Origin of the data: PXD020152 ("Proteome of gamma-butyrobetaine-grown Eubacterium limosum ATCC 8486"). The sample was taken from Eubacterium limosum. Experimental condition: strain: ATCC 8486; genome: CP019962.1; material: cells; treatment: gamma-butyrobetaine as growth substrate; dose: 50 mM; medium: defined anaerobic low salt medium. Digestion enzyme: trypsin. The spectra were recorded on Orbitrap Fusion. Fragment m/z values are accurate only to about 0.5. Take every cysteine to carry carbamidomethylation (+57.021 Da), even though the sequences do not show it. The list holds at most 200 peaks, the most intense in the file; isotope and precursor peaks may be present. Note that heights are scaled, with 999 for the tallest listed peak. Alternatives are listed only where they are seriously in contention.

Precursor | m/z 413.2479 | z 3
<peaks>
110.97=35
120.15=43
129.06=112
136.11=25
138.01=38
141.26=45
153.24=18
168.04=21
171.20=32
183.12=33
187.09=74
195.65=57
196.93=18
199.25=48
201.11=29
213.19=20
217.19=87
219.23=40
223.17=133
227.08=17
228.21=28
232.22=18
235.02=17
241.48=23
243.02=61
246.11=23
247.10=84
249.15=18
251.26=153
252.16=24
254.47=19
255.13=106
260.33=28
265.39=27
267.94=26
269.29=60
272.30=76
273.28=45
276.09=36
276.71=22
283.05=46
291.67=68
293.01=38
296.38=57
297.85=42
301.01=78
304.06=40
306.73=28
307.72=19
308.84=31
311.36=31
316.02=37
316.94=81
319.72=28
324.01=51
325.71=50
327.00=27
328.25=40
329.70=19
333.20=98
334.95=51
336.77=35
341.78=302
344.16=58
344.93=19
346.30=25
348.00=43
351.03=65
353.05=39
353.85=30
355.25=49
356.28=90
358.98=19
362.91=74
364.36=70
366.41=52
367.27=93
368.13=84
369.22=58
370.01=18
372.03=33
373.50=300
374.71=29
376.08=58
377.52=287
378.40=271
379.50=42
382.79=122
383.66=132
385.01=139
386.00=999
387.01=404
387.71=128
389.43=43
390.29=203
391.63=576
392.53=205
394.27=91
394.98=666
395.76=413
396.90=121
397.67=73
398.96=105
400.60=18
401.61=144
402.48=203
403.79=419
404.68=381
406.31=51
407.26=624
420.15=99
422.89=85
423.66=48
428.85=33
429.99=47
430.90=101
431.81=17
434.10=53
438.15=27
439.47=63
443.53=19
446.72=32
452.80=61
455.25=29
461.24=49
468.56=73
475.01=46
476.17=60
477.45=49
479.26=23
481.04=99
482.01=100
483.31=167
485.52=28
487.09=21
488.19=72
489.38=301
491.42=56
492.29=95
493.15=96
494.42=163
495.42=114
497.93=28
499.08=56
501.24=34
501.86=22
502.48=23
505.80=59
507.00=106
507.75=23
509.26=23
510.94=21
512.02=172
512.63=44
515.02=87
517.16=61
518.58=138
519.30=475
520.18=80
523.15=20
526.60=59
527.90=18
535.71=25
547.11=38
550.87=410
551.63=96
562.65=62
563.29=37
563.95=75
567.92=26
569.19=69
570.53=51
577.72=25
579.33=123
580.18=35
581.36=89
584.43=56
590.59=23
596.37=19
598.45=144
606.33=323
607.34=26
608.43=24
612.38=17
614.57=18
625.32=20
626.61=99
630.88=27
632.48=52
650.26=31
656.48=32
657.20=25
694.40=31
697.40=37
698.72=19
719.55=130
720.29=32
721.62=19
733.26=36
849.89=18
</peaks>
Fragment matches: 223.17 a2, 251.26 b2, 316.94 y5 2+, 373.50 y6 2+, 390.29 y3, 407.26 precursor-H2O 3+, 493.15 b4, 494.42 y8 2+, 519.30 y4, 520.18 y4 13C, 550.87 y9 2+, 606.33 b5, 607.34 b5 13C, 632.48 y5, 719.55 b6
Call: HILELLESKR (prob. 0.99)
Calculated monoisotopic mass: 1236.7190 Da
Precursor mass error: +2.3 ppm
Explained intensity: 18%
Bond coverage: 6 of 9
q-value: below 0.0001
Neutral mass: 1236.722 Da
Order taken from the database: L3-E4, S8-R10